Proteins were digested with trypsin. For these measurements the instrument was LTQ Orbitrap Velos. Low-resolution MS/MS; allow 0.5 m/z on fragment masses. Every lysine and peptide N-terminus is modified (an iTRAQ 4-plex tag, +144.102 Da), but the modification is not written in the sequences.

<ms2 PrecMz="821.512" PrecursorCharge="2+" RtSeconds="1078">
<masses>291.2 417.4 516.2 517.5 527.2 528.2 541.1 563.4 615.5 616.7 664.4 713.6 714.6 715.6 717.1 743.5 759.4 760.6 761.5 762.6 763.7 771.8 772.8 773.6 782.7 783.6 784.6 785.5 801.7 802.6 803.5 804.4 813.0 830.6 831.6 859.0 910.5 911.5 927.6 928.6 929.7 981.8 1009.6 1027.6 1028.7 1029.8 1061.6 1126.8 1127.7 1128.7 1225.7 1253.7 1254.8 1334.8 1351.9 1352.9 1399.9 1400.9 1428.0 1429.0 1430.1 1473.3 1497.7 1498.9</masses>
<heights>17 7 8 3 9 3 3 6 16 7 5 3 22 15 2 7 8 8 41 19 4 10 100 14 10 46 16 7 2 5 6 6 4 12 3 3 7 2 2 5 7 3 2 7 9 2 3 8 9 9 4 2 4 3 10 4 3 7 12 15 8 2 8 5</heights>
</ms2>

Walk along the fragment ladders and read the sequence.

The precursor sits at m/z 821.512 with charge 2+, so the neutral mass is 1641.009 Da.

Reading the y ions from the C-terminus, with water plus a proton (19.018) as the start:
y1 291.2: +272.2 = K(+144.10)
y2 563.4: +272.2 = K(+144.10)
y3 664.4: +101.0 = T
y4 761.5: +97.1 = P
y? 928.6: +167.1 = a gap, not read here
y? 1027.6: +99.0 = V
y? 1126.8: +99.2 = V
y? 1225.7: +98.9 = V
End of the y ladder to MH+: 416.3 = K(+144.10) with the terminal +144.10

With a proton (1.007) as the starting point, the b ladder from the N-terminus reads:
b1 417.4: +416.4 = K(+144.10) with the terminal +144.10
b3 615.5: +198.1 = a gap that fits P + T, or V + V (order open)
b4 714.6: +99.1 = V
b? 1351.9: +637.3 = a gap, not read here
Last b ion to whole peptide (MH+, less water): 272.1 = K(+144.10)

From these steps alone: KVVV(167.1 Da)PTKK.

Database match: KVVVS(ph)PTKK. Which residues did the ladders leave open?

The gap of 167.1 is S(ph), calculated 166.998.
Whole peptide: calculated 1641.008 Da, measured 1641.009.

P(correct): 95%
Fragment annotation:
precursor-98^2	772.8
b_5-98	783.6
y_4	761.5
b_4	714.6
y_4 iso1	762.6
y_1	291.2
b_5-98 iso1	784.6
b_3	615.5
y_5-98	830.6
b_8	1351.9
y_8-98	1127.7
y_7-98	1028.7
y_7	1126.8
b_3 iso1	616.7
b_1	417.4
y_6-98	929.7
y_5-18	910.5
y_4-18	743.5
y_6	1027.6
y_2	563.4
y_3	664.4
y_5	928.6
y_8	1225.7
b_8 iso1	1352.9
y_5-98 iso1	831.6
b_7-98	981.8
b_8-17	1334.8
b_7-18	1061.6
y_6-18	1009.6
y_7-98 iso1	1029.8